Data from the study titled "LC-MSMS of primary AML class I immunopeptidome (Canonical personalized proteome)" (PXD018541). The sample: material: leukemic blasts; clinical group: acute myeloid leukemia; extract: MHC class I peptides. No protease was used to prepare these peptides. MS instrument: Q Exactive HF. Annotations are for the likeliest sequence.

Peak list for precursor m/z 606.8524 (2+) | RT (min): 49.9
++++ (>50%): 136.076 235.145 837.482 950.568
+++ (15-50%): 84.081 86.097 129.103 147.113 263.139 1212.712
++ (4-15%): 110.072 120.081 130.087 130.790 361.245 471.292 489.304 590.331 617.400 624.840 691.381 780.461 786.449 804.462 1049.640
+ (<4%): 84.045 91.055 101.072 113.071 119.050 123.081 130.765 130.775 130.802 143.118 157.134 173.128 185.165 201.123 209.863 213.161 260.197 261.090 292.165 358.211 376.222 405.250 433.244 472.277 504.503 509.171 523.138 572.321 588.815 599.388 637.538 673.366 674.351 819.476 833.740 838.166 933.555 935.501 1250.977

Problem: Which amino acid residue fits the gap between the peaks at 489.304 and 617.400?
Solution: They sit 128.096 apart, and that matches lysine (K) (residue mass 128.095).

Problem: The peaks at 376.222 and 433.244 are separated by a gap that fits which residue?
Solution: The gap equals 57.022 and corresponds to glycine (G), which has a residue mass of 57.021.

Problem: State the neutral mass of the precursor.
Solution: 1211.690 Da, from (m/z − 1.00728) × 2.

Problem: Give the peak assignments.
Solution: 84.045 imm. Q-NH3, 84.081 imm. K-NH3, 86.097 imm. L/I, 101.072 imm. Q, 129.103 y1-H2O, 130.087 y1-NH3, 136.076 imm. Y, 147.113 y1, 185.165 int VL-CO, 213.161 int VL, 235.145 a2, 260.197 y2, 263.139 b2, 292.165 int YK, 358.211 b3-H2O, 361.245 y3, 376.222 b3, 405.250 a4, 433.244 b4, 471.292 y4-H2O, 472.277 y4-NH3, 489.304 y4, 599.388 y5-H2O, 617.400 y5, 780.461 y6, 819.476 y7-H2O, 837.482 y7, 935.501 b8-H2O, 950.568 y8, 1049.640 y9

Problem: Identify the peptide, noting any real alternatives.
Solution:
1. YVLGYKQTLK, 99%

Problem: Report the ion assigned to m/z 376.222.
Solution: It is b3 at m/z 376.222: the first 3 residues (YVL), charge 1+.

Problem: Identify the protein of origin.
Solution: Large ribosomal subunit protein eL30 (RPL30, P62888), residues 27 to 36.

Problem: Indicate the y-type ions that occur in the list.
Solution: y1, y2, y3, y4, y5, y6, y7, y8 and y9.